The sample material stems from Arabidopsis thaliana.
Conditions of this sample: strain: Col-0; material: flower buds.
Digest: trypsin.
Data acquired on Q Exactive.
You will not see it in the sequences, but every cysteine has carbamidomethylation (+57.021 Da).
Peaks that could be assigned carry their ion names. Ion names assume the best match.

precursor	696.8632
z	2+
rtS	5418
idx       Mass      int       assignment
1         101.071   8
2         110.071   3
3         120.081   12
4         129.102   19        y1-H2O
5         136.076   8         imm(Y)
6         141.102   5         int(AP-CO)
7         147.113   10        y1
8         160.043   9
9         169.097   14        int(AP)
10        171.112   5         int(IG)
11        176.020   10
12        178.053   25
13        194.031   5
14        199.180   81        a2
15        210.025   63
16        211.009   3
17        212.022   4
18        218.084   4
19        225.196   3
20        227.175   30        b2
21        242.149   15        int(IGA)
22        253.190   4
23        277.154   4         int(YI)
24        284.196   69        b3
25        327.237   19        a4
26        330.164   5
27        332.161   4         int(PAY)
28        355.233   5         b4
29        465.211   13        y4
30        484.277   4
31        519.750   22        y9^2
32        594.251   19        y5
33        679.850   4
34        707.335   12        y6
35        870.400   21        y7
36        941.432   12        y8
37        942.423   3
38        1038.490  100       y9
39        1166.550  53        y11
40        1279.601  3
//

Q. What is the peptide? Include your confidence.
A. {"LIGAPAYIECSAK": "99%"}

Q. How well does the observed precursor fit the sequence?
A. Expected m/z 696.8632; deviation 0.0 ppm.